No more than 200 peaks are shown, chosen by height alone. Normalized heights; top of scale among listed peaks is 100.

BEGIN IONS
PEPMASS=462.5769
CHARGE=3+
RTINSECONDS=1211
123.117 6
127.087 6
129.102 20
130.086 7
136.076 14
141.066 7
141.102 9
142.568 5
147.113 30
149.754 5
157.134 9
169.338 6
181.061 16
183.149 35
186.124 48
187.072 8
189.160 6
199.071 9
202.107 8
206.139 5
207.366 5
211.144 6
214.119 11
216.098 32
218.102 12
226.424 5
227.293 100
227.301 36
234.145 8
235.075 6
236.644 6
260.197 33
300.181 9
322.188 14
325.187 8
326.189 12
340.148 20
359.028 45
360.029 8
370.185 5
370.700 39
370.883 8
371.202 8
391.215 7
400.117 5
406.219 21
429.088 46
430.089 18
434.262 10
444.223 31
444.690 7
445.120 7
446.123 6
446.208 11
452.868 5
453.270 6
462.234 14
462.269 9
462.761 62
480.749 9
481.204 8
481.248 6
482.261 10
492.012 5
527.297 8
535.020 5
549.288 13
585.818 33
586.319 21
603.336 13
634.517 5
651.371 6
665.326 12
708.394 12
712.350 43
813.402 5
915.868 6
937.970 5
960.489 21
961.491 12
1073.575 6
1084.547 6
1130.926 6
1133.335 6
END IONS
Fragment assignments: 147.113 is y1 +K | 482.261 is y4 +YAT | 960.489 is y8 | 480.749 is y8^2+ | 1073.575 is y9 +I | 585.818 is y10^2+ +P | 216.098 is b2 +SQ | 129.102 is y1-H2O | 130.086 is y1-NH3 | 199.071 is b2-NH3 | 444.223 is b8-NH3^2+ | 136.076 is Y immonium | 481.248 is y8^2+ isotope | 586.319 is y10^2+ isotope | 961.491 is y8 isotope
Best hit: SQPINLNHYATK
Conf.: 90%
Modifications: none
Precursor error: -0.8 ppm
Cleavages seen: 5 of 11
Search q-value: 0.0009
Species: Homo sapiens
Observed mass: 1384.709 Da
Order not fixed by the main ion series: S1-Q2, N5-H8, Y9-T11

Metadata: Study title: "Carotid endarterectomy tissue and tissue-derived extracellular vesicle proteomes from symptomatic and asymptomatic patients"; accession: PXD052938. The sample originates from Homo sapiens. The peptides result from digestion with trypsin. Acquisition: HCD on Orbitrap Exploris 480.